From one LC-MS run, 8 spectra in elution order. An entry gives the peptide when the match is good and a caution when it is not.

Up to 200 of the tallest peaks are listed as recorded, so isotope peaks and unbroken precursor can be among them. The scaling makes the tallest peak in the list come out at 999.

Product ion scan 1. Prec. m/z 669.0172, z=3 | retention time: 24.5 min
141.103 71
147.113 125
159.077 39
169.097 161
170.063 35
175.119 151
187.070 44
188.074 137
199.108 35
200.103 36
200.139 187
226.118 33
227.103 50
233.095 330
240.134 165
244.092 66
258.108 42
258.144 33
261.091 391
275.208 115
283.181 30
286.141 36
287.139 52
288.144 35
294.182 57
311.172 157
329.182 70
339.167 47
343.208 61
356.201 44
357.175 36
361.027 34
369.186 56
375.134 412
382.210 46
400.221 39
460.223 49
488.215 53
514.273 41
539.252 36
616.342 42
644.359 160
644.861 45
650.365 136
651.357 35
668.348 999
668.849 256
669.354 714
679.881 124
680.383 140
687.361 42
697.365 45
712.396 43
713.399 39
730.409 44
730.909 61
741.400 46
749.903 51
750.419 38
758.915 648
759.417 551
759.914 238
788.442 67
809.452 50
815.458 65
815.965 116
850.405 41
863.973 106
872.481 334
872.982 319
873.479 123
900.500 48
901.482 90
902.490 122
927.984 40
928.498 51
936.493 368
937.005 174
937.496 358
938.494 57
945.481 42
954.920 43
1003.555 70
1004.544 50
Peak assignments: -
Assignment: no peptide assigned
Some peaks fit a peptide that may have been co-isolated: MENLGTAGARPPPPPGGEKK, 3+, precursor 668.68. Ions: y1 147.11, b2 261.09, y2 275.21, b3 375.13, b4 488.22, y7 712.40, y8 809.45, y10 1003.56

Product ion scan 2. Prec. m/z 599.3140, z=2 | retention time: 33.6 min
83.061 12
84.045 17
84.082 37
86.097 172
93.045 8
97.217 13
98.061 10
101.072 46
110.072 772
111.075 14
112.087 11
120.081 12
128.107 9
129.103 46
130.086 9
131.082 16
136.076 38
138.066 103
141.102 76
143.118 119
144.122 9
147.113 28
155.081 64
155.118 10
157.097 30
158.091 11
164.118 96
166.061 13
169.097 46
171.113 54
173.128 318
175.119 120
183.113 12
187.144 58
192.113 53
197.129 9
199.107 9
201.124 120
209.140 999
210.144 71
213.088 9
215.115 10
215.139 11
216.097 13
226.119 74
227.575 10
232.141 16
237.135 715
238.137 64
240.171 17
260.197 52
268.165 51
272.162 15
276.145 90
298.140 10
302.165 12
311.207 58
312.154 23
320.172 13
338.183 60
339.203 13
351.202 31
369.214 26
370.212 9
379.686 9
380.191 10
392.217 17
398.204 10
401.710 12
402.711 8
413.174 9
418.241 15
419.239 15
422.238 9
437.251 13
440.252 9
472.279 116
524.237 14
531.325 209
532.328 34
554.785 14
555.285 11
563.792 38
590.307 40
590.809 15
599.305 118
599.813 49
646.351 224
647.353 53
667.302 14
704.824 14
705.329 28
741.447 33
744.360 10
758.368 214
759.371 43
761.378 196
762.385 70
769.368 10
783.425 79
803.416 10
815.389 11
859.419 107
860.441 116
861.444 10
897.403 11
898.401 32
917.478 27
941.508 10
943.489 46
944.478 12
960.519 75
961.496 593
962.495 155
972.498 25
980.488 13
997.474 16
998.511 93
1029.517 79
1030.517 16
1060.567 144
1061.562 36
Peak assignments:
  175.12 y1
  758.37 y6
  379.69 y6^2+
  859.42 y7
  972.50 y8
  1029.52 y9
  563.79 y10^2+
  169.10 b2
  226.12 b3
  339.20 b4
  440.25 b5
  158.09 y1-NH3
  554.79 y10-H2O^2+
  422.24 b5-H2O
  141.10 a2
  311.21 a4
  590.31 prec-H2O^2+
  599.31 prec^2+
  84.05 imm E-H2O
  86.10 imm L/I
  112.09 imm R-NH3
  555.29 y10-H2O^2+ isotope
  590.81 prec-H2O^2+ isotope
  759.37 y6 isotope
  1030.52 y9 isotope
Assignment: APGLTPEEVER (60%)

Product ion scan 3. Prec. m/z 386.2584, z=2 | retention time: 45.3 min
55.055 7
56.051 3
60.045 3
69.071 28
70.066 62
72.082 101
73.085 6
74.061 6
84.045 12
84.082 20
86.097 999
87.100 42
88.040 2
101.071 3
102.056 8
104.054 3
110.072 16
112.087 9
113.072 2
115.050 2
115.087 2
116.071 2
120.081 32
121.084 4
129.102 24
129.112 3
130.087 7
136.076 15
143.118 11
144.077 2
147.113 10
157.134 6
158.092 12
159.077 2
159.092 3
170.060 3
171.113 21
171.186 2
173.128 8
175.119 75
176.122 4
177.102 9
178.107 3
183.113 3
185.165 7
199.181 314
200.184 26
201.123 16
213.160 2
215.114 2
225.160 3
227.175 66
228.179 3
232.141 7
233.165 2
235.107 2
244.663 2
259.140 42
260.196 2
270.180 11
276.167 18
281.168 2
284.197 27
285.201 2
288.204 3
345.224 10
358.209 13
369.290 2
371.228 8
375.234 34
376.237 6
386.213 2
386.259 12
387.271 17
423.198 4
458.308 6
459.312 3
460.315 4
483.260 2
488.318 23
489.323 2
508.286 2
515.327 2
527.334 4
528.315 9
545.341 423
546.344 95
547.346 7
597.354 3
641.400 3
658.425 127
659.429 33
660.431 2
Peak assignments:
  175.12 y1
  276.17 y2
  375.23 y3
  488.32 y4
  244.66 y4^2+
  545.34 y5
  658.43 y6
  227.18 b2
  284.20 b3
  158.09 y1-NH3
  259.14 y2-NH3
  358.21 y3-NH3
  527.33 y5-H2O
  528.32 y5-NH3
  641.40 y6-NH3
  199.18 a2
  386.26 prec^2+
  143.12 internal LG-CO
  171.11 internal LG
  173.13 internal VT-CO
  183.11 internal VT-H2O
  185.17 internal LV-CO
  201.12 internal VT
  213.16 internal LV
  270.18 internal GLV
  371.23 internal GLVT
  72.08 imm V
  74.06 imm T
  86.10 imm L/I
  112.09 imm R-NH3
  129.11 imm R
  73.09 imm V isotope
  87.10 imm L/I isotope
  176.12 y1 isotope
  200.18 a2 isotope
  228.18 b2 isotope
  285.20 b3 isotope
  376.24 y3 isotope
  489.32 y4 isotope
  546.34 y5 isotope
  547.35 y5 2nd isotope
  659.43 y6 isotope
  660.43 y6 2nd isotope
Assignment: ILGLVTR (50%); else LLGIVTR (50%)

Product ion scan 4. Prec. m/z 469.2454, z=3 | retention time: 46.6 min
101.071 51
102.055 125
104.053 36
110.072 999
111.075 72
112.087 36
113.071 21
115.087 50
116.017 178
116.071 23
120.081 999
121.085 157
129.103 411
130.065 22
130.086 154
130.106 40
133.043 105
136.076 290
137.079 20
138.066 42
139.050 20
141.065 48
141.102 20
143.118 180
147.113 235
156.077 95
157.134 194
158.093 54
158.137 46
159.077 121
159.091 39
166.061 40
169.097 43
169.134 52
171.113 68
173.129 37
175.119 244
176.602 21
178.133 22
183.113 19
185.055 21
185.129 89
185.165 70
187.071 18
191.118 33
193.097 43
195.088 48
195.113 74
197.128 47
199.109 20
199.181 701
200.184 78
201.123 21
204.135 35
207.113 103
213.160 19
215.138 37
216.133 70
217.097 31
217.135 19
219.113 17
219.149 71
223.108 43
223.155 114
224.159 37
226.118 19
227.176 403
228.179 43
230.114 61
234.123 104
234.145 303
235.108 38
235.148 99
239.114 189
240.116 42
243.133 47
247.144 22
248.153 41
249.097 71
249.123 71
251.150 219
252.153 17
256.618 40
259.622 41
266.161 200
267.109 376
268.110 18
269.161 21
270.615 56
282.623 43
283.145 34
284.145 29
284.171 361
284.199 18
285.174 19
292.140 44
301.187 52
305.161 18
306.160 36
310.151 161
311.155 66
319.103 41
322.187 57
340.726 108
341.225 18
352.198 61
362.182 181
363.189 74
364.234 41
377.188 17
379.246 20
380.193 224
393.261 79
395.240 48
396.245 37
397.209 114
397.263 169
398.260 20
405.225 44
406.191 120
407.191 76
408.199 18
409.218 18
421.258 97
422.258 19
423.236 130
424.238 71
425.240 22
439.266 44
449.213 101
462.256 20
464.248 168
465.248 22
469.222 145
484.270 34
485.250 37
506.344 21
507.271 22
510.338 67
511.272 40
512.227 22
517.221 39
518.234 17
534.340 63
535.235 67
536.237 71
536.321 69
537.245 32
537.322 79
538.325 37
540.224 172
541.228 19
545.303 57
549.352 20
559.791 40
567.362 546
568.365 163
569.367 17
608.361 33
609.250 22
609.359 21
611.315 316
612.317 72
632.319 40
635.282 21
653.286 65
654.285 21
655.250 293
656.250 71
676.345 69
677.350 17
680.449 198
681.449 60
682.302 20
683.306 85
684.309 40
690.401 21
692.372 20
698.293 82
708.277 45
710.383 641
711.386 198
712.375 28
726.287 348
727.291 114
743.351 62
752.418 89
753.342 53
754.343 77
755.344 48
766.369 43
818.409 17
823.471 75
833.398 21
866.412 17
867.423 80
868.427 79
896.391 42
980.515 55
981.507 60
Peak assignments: -
Assignment: not identified
Some peaks fit a peptide that may have been co-isolated: IATHILAFEGDSK, 3+, precursor 467.92. Ions: y1 147.11, b2 185.13, y2 234.15, y4 406.19, b4 423.24, y5 535.24, b5 536.32, y6 682.30, y7 753.34

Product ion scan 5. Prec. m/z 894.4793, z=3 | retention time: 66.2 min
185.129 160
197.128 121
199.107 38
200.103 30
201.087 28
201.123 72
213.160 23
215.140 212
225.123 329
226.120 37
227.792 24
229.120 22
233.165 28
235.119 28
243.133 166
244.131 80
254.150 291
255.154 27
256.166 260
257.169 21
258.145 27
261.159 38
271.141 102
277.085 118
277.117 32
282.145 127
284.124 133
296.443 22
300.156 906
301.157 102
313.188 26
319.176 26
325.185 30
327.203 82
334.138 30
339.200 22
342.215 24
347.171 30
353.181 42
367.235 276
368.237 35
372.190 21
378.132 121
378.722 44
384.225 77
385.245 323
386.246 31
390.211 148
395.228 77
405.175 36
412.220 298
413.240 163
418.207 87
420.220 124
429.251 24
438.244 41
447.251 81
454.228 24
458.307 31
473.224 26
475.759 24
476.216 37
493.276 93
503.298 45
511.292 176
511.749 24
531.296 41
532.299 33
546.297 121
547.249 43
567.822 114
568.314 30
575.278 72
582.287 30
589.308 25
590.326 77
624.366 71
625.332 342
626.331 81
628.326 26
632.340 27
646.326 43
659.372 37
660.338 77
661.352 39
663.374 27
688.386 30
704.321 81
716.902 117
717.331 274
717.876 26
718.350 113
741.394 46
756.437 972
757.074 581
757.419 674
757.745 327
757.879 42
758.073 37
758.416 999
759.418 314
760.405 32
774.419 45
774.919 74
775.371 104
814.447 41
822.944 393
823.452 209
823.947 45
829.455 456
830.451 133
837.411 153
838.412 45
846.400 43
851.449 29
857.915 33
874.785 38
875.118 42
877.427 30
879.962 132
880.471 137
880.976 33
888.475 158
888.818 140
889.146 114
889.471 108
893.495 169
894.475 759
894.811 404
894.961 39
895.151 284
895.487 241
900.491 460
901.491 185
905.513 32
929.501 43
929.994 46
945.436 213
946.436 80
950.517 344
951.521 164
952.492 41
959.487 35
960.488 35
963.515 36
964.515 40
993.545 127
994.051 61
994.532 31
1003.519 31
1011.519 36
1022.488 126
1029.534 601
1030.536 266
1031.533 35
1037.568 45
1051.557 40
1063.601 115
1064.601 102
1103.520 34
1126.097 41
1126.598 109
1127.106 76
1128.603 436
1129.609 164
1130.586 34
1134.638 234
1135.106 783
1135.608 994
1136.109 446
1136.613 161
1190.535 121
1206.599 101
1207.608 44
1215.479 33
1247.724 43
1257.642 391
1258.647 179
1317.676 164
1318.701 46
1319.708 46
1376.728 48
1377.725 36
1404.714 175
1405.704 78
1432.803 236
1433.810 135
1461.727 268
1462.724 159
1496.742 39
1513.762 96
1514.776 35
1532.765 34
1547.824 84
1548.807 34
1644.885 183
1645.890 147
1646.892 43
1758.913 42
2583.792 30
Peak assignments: -
Assignment: no reliable match

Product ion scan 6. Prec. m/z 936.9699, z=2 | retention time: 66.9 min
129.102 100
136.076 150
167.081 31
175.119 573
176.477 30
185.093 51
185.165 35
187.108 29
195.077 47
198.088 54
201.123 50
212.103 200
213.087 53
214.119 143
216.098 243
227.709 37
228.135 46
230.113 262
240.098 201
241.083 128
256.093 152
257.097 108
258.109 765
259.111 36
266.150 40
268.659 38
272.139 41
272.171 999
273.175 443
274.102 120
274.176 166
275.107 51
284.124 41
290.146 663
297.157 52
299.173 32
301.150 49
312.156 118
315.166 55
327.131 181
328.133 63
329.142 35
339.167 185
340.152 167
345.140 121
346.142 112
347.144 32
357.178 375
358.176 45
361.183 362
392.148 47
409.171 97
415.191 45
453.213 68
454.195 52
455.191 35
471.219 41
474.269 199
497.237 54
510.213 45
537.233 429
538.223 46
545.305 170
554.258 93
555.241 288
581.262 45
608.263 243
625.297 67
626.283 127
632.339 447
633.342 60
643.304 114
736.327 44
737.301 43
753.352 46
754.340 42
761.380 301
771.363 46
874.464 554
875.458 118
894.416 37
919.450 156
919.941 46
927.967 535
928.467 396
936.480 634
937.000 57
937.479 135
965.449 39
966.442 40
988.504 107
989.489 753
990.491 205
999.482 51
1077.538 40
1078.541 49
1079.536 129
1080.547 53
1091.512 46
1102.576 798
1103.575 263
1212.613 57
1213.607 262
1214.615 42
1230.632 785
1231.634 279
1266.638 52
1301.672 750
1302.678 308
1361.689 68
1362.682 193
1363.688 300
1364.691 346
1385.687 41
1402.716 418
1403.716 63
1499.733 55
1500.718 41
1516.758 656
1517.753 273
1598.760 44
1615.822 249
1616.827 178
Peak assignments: -
Assignment: unknown

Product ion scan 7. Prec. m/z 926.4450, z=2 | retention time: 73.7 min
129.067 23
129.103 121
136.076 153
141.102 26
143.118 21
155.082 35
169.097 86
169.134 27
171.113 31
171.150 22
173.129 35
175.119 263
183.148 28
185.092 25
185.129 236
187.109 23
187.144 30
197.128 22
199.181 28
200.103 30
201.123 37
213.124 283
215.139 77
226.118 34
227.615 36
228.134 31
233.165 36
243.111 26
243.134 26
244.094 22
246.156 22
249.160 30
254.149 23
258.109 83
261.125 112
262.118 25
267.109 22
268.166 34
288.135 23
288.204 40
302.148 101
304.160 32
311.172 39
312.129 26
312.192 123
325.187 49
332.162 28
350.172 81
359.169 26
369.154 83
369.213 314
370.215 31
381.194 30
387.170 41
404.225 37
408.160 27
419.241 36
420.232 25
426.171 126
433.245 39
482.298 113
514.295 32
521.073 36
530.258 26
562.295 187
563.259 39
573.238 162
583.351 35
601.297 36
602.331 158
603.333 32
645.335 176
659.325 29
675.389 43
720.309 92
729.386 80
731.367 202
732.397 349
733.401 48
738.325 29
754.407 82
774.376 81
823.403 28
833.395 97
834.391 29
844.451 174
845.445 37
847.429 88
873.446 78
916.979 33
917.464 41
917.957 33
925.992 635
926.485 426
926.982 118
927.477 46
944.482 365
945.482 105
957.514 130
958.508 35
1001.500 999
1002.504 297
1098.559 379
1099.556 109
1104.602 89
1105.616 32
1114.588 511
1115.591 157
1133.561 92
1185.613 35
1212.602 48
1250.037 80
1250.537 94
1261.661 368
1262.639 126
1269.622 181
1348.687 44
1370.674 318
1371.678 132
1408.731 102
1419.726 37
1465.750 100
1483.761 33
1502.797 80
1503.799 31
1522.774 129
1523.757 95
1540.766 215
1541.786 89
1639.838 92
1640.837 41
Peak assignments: -
Assignment: unidentified

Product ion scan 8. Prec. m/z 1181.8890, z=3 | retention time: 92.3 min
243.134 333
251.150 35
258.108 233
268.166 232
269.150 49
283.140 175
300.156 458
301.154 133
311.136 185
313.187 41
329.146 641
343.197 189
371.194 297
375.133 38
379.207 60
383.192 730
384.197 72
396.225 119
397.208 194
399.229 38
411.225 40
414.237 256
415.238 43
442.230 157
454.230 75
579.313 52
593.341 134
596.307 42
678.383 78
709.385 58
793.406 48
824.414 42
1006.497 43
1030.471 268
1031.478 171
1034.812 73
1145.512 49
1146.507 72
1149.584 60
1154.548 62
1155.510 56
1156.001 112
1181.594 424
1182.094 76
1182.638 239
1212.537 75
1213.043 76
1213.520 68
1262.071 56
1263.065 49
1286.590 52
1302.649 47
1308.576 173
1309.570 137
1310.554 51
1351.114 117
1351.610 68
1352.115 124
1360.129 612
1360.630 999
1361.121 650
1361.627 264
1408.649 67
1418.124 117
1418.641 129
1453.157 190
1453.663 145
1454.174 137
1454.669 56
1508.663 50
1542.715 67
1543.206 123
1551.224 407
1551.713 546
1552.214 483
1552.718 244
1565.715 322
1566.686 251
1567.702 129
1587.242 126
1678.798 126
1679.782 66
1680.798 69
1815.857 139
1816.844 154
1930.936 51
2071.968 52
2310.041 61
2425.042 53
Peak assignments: -
Assignment: no peptide assigned

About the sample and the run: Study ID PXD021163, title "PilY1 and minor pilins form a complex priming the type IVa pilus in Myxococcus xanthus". The analysed material came from Myxococcus xanthus DK 1622. Sample details: strain: DK1622 derivative. Digested with trypsin. Acquisition instrument: Q Exactive.